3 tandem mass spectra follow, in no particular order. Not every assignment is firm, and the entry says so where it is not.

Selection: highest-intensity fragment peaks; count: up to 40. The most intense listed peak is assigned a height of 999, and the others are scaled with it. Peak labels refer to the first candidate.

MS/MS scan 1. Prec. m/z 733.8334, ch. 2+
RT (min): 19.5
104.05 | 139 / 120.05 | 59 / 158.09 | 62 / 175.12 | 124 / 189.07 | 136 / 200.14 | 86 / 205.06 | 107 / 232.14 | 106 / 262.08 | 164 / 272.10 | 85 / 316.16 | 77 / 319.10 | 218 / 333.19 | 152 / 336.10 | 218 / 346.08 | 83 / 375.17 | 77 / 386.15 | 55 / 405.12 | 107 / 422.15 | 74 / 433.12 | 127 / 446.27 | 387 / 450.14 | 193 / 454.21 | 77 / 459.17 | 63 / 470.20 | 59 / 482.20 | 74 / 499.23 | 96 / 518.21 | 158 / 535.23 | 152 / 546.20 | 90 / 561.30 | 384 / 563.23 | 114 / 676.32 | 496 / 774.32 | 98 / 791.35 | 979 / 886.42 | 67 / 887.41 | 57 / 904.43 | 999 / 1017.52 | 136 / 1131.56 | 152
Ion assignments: 104.05 imm M | 158.09 y1-17 | 175.12 y1 | 189.07 b2 | 205.06 int. GM[+15.9949] | 232.14 y2 | 262.08 int. M[+15.9949]N | 272.10 b3-64 | 316.16 y3-17 | 319.10 int. GM[+15.9949]N | 333.19 y3 | 336.10 b3 | 346.08 int. N[+0.9840]DD | 375.17 int. M[+15.9949]NI | 386.15 b4-64 | 422.15 a4 | 433.12 b4-17 | 446.27 y4 | 450.14 b4 | 459.17 int. IN[+0.9840]DD | 499.23 b5-64 | 535.23 a5 | 546.20 b5-17 | 561.30 y5 | 563.23 b5 | 886.42 y8-18 | 904.43 y8 | 1017.52 y9 | 1131.56 y10
Candidate sequences:
1. MGM[+15.9949]NIIN[+0.9840]DDITGR - medium
2. M[+15.9949]GMNIIN[+0.9840]DDITGR - very low
These differ only in where the modification sits.

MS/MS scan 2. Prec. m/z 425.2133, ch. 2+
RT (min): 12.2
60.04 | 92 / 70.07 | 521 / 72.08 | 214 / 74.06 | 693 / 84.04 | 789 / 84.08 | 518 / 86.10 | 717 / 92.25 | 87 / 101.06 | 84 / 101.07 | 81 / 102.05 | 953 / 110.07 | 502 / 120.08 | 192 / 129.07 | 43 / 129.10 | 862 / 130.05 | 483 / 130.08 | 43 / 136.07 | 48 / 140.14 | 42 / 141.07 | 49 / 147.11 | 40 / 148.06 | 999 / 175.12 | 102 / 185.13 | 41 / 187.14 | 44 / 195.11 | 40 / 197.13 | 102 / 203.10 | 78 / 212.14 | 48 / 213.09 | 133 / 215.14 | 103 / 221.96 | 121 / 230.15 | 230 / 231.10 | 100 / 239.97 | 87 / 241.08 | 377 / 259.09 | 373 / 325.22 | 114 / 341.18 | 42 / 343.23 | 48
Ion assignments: 74.06 a1 | 84.04 imm E-18 | 84.08 imm K-17 | 86.10 imm L/I | 102.05 imm E | 130.05 y1-18 | 148.06 y1 | 212.14 b2-18 | 230.15 b2 | 259.09 y2-18 | 325.22 b3-18 | 343.23 b3
Candidate sequences:
1. TKLTEEE - medium

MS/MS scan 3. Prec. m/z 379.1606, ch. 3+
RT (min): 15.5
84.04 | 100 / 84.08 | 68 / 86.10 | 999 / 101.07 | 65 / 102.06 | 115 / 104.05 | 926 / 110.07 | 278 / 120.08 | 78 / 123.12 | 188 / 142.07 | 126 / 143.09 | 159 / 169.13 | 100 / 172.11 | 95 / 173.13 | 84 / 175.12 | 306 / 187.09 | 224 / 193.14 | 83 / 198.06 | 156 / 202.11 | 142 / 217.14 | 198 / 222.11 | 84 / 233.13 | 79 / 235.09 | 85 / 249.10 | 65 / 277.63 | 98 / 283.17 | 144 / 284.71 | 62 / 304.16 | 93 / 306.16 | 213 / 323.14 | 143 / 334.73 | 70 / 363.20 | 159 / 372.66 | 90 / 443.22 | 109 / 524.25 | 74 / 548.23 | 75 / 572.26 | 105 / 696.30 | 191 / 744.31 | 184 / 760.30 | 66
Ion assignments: 84.04 imm E-18 | 86.10 imm L/I | 102.06 imm E | 104.05 imm M | 110.07 imm H | 175.12 y1 | 222.11 y3^2+ | 277.63 y4-18^2+ | 306.16 y2 | 372.66 y6^2+ | 443.22 y3 | 572.26 y4 | 744.31 y6
Candidate sequences:
1. M[+15.9949]MLGDEHMR - medium
2. MM[+15.9949]LGDEHMR - very low
These differ only in where the modification sits.

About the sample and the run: Digestion of the proteins employed trypsin. The peptide ions were fragmented by HCD.